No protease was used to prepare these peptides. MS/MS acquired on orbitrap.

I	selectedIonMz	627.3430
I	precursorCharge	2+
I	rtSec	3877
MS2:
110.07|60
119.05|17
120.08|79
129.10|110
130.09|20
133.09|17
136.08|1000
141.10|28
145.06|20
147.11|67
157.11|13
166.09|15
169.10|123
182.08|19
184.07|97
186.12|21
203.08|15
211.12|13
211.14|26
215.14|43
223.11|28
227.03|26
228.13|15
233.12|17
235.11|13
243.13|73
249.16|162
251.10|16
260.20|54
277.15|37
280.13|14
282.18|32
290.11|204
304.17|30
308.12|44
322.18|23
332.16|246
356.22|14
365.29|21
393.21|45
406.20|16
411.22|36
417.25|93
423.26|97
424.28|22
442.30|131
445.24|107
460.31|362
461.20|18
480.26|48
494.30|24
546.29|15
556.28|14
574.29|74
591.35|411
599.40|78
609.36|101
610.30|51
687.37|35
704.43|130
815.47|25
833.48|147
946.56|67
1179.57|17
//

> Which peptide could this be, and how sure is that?
GSYIELPAYLK
Confidence in the match: firm
Other contenders: none close

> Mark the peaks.
- 129.10: y1-H2O
- 130.09: y1-NH3
- 136.08: imm Y
- 141.10: PA-CO internal
- 145.06: b2
- 147.11: y1
- 169.10: PA internal
- 211.14: LP internal
- 215.14: IE-CO internal
- 223.11: SY-CO internal
- 235.11: AY internal
- 243.13: IE internal
- 249.16: YI-CO internal
- 251.10: SY internal
- 260.20: y2
- 277.15: YI internal
- 280.13: a3
- 282.18: LPA internal
- 290.11: b3-H2O
- 308.12: b3
- 332.16: PAY internal
- 356.22: IEL internal
- 406.20: YIE internal
- 411.22: ELPA internal
- 423.26: y3
- 445.24: LPAY internal
- 494.30: y4
- 591.35: y5
- 704.43: y6
- 815.47: y7-H2O
- 833.48: y7
- 946.56: y8

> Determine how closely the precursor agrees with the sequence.
m/z calculated: 627.3424. Resulting error: +0.9 ppm.